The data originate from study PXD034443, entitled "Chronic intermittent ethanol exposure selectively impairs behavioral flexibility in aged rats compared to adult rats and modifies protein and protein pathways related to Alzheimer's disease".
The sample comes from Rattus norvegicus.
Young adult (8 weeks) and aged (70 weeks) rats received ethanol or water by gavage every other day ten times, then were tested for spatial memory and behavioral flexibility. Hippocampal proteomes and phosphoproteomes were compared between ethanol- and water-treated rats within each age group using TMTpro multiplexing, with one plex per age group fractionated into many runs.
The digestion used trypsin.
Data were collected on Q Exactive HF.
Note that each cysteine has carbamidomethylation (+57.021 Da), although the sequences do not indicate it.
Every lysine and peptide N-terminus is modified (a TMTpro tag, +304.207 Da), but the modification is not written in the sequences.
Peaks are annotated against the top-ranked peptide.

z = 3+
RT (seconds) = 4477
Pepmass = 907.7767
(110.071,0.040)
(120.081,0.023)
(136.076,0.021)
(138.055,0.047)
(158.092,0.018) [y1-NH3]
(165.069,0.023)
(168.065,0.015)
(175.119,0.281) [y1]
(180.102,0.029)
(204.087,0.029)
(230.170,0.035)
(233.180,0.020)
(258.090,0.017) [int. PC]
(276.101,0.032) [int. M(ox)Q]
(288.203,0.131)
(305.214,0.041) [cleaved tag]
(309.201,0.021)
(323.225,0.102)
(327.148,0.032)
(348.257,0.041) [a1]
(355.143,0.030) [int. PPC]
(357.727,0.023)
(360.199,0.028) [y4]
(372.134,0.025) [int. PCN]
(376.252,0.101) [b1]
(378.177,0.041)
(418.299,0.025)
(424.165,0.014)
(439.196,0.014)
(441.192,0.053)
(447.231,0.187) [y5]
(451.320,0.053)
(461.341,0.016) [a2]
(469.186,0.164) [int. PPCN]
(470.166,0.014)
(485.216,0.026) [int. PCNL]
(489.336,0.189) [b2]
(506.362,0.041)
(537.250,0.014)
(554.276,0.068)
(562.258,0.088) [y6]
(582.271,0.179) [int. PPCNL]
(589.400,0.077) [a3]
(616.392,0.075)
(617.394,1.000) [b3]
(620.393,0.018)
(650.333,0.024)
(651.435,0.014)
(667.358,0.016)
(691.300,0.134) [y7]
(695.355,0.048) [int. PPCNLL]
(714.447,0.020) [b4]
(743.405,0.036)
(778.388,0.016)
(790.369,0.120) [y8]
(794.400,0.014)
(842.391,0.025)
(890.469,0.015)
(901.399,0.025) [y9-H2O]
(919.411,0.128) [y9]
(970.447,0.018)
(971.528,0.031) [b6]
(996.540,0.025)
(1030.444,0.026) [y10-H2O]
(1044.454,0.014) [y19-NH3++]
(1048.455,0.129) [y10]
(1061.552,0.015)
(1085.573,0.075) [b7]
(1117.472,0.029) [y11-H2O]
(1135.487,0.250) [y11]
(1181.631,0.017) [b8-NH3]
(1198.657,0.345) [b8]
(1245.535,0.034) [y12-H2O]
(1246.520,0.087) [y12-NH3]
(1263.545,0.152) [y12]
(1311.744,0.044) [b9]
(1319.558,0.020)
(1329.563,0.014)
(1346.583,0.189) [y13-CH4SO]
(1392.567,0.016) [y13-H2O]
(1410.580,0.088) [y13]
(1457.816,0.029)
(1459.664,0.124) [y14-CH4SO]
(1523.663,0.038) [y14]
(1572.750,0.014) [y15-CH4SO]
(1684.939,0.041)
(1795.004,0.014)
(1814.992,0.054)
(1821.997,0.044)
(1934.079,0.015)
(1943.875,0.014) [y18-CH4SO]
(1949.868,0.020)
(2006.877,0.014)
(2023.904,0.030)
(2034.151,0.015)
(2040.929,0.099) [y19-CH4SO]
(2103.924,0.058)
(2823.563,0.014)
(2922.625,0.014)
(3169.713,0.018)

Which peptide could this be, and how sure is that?
ALQPPCNLLM(ox)QSEEVEDSGGAR
Est. probability: 99%

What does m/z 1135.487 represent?
The ion observed at m/z 1135.487 is y11. It represents the last 11 residues (SEEVEDSGGAR), charge 1+.